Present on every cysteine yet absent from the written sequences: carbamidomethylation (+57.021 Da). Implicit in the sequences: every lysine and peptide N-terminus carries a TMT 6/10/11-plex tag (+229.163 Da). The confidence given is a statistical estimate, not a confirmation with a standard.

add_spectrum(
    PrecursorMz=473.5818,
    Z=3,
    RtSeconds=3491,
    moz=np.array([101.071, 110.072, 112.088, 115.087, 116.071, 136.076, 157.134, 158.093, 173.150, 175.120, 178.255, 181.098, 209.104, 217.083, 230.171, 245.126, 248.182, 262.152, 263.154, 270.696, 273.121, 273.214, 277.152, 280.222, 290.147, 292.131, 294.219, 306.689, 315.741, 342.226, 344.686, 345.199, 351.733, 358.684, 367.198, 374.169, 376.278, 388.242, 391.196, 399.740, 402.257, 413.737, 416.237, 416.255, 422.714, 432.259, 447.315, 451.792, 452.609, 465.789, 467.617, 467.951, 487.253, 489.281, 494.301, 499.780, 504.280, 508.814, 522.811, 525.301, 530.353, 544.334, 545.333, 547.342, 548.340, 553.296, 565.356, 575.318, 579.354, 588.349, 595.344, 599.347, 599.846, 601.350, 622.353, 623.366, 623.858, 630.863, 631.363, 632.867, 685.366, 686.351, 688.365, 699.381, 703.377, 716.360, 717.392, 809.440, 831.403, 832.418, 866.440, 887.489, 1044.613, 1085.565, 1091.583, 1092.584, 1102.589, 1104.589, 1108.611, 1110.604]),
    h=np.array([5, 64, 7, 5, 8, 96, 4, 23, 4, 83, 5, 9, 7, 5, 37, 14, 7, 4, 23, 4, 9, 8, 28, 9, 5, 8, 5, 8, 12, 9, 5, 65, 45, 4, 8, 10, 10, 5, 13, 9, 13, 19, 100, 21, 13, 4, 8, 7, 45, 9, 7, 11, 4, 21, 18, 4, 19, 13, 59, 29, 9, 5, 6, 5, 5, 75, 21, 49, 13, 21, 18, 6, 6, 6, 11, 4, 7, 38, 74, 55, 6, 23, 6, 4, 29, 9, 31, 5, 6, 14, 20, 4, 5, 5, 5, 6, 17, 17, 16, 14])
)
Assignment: N(+0.98)AHYQALTDR
Confidence: almost certain
Calculated mass: 1417.7153 Da
Explained intensity: 48%
Bonds covered: 9 of 9
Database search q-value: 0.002
Protein: Oligopeptidase F (Dhaf_3050, B8G012)
Species: Desulfitobacterium hafniense
Residues whose order the peaks leave open: none
Labelled peaks:
imm. Q 101.07
imm. H 110.07
imm. R-NH3 112.09
imm. Y 136.08
y1-NH3 158.09
y1 175.12
int. AH 209.10
int. TD 217.08
intact tag 230.17
y2-NH3 273.12
b3++ 277.15
y2 290.15
int. YQ 292.13
b1 345.20
b4++ 358.68
y3-NH3 374.17
a2 388.24
y3 391.20
b2 416.24
b5++ 422.71
y4-NH3 487.25
y4 504.28
a3 525.30
b3 553.30
y5 575.32
y6-H2O 685.37
y6-NH3 686.35
a4 688.37
y6 703.38
b4 716.36
y7 866.44

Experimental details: The sample originates from Desulfitobacterium hafniense DCB-2. Sample conditions: strain: DCB-2; material: cells; extract: OFF-Gel peptide fraction; fraction: 04. Proteins were subjected to digestion with trypsin. Measured on Orbitrap Fusion Lumos (HCD).